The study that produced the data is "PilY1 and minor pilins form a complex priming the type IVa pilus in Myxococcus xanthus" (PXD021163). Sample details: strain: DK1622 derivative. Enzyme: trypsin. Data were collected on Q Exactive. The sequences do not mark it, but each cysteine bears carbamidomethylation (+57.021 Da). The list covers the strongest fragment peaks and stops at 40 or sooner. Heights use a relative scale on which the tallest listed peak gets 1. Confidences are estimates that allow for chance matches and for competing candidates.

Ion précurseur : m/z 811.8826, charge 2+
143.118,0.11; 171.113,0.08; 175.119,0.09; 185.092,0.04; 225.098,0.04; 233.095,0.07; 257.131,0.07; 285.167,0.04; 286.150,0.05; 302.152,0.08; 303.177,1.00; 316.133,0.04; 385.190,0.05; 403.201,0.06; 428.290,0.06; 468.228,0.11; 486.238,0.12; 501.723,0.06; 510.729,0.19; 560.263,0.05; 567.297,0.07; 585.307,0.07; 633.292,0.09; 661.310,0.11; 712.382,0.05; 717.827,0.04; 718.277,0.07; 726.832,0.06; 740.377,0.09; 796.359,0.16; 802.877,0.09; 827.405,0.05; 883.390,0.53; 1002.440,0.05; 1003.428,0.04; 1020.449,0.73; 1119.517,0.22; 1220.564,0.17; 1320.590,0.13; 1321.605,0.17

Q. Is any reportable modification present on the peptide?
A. None to report.

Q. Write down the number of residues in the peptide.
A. The peptide has 14 residues.

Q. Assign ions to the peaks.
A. [(143.118, "a_2"), (171.113, "b_2"), (175.119, "y_1"), (225.098, "int HS"), (233.095, "int MT"), (285.167, "y_2-18"), (286.150, "y_2-17"), (302.152, "b_3"), (303.177, "y_2"), (385.190, "b_4-18"), (403.201, "b_4"), (486.238, "b_5-18"), (501.723, "y_8-18^2"), (510.729, "y_8^2"), (560.263, "y_9^2"), (585.307, "b_6-18"), (633.292, "y_5"), (661.310, "y_11^2"), (712.382, "a_7"), (717.827, "y_12-18^2"), (726.832, "y_12^2"), (740.377, "b_7"), (796.359, "y_6"), (802.877, "parent-18^2"), (827.405, "b_8"), (883.390, "y_7"), (1002.440, "y_8-18"), (1003.428, "y_8-17"), (1020.449, "y_8"), (1119.517, "y_9"), (1220.564, "y_10"), (1320.590, "b_12"), (1321.605, "y_11")]

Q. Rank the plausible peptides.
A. GLMTTVHSYTNDQR
Chance of being right: 99%
Next best: none in contention

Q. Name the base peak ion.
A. The ion at m/z 303.177 is y_2, corresponding to the last 2 residues (QR), charge 1+.